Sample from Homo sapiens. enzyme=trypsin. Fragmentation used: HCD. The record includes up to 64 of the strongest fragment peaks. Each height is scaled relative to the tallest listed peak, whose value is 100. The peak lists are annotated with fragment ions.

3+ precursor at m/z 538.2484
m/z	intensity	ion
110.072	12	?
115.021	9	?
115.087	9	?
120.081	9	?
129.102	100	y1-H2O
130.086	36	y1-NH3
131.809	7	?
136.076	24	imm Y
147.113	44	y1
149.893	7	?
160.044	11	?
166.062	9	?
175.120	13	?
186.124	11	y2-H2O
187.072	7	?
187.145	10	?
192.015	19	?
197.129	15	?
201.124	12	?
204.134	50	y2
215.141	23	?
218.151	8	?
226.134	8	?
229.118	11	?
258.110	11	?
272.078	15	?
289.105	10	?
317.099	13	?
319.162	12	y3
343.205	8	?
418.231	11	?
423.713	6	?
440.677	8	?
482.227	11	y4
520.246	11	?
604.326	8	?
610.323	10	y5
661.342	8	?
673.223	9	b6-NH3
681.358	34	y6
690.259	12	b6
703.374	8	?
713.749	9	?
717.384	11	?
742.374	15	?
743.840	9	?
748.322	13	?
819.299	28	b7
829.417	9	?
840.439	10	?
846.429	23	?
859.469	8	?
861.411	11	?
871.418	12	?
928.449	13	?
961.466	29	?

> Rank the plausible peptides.
KDDTDDEIAKYDGK - 99%

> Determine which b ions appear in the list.
b6 and b7.

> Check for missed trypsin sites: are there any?
The enzyme failed to cut after K1 and K10, giving a count of 2.

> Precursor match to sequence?
Theoretical m/z 538.2494; mass error -1.9 ppm.